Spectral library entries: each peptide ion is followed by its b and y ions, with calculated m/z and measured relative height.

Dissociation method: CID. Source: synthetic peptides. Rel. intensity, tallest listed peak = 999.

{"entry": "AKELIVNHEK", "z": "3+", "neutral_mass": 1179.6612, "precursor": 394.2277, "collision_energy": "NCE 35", "ions": {"147.113": [142, "y1"],"165.095": [8, "b3^2"],"200.139": [79, "b2"],"207.111": [7, "y3^2"],"221.637": [34, "b4^2"],"264.132": [227, "y4^2"],"276.155": [65, "y2"],"278.179": [41, "b5^2"],"313.666": [268, "y5^2"],"327.713": [123, "b6^2"],"329.182": [89, "b3"],"384.734": [407, "b7^2"],"413.214": [141, "y3"],"426.751": [98, "y7^2"],"442.266": [122, "b4"],"453.264": [123, "b8^2"],"491.272": [483, "y8^2"],"517.785": [592, "b9^2"],"527.257": [999, "y4"],"555.319": [225, "y9^2"],"555.350": [225, "b5"],"626.326": [232, "y5"],"654.419": [19, "b6"],"739.410": [41, "y6"],"768.461": [10, "b7"],"852.494": [9, "y7"],"905.520": [9, "b8"]}}

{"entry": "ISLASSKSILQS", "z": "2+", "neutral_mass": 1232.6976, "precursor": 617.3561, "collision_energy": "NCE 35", "ions": {"201.123": [28, "b2"],"234.108": [84, "y2"],"314.207": [32, "b3"],"338.205": [3, "y6^2"],"344.205": [1, "b7^2"],"347.193": [87, "y3"],"385.245": [107, "b4"],"387.721": [1, "b8^2"],"425.237": [4, "y8^2"],"444.263": [21, "b9^2"],"460.277": [23, "y4"],"472.277": [34, "b5"],"500.806": [64, "b10^2"],"517.298": [76, "y10^2"],"547.309": [126, "y5"],"559.309": [34, "b6"],"560.814": [22, "y11^2"],"564.835": [999, "b11^2"],"675.404": [61, "y6"],"687.404": [72, "b7"],"762.436": [112, "y7"],"774.436": [49, "b8"],"849.468": [258, "y8"],"887.520": [261, "b9"],"920.505": [141, "y9"],"1000.604": [403, "b10"],"1033.589": [57, "y10"],"1120.621": [14, "y11"],"1128.662": [5, "b11"]}}

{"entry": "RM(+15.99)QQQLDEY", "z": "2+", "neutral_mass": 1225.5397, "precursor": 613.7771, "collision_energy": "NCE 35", "ions": {"182.081": [30, "y1"],"280.634": [4, "b4^2"],"304.144": [19, "b2"],"311.124": [62, "y2"],"344.663": [30, "b5^2"],"401.205": [40, "b6^2"],"426.151": [110, "y3"],"432.202": [74, "b3"],"458.719": [95, "b7^2"],"523.240": [999, "b8^2"],"539.235": [96, "y4"],"560.261": [100, "b4"],"667.293": [60, "y5"],"688.320": [183, "b5"],"795.352": [26, "y6"],"801.404": [353, "b6"],"916.431": [265, "b7"],"923.411": [13, "y7"],"1045.473": [140, "b8"]}}

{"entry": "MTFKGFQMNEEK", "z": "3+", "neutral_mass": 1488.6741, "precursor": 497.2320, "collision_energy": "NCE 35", "ions": {"147.113": [2, "y1"],"203.103": [1, "y3^2"],"233.095": [59, "b2"],"254.633": [1, "b4^2"],"260.124": [3, "y4^2"],"276.155": [50, "y2"],"283.144": [1, "b5^2"],"325.644": [8, "y5^2"],"356.678": [6, "b6^2"],"389.674": [12, "y6^2"],"405.198": [7, "y3"],"420.707": [36, "b7^2"],"463.208": [5, "y7^2"],"491.719": [1, "y8^2"],"508.259": [5, "b4"],"519.241": [38, "y4"],"543.249": [9, "b9^2"],"555.766": [26, "y9^2"],"565.280": [3, "b5"],"607.770": [27, "b10^2"],"629.300": [678, "y10^2"],"650.281": [76, "y5"],"679.824": [999, "y11^2"],"712.349": [11, "b6"],"778.340": [9, "y6"],"840.407": [17, "b7"],"925.408": [2, "y7"],"971.448": [3, "b8"],"982.430": [19, "y8"],"1085.491": [1, "b9"],"1110.525": [1, "y9"],"1214.533": [1, "b10"]}}

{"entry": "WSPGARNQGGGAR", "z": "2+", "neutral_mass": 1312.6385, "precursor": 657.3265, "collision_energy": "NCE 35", "ions": {"246.156": [50, "y2"],"273.143": [4, "y6^2"],"274.119": [49, "b2"],"303.178": [12, "y3"],"328.169": [3, "b6^2"],"330.165": [15, "y7^2"],"360.199": [45, "y4"],"371.171": [13, "b3"],"385.191": [6, "b7^2"],"408.215": [42, "y8^2"],"417.220": [155, "y5"],"428.193": [14, "b4"],"443.734": [49, "y9^2"],"449.220": [5, "b8^2"],"472.244": [21, "y10^2"],"477.731": [38, "b9^2"],"520.771": [999, "y11^2"],"534.752": [51, "b11^2"],"545.279": [173, "y6"],"564.287": [138, "y12^2"],"570.271": [80, "b12^2"],"659.322": [60, "y7"],"769.374": [78, "b7"],"815.423": [18, "y8"],"886.460": [15, "y9"],"897.433": [62, "b8"],"943.482": [26, "y10"],"954.454": [47, "b9"],"1011.476": [18, "b10"],"1040.534": [54, "y11"],"1068.497": [54, "b11"],"1127.566": [14, "y12"],"1139.534": [240, "b12"]}}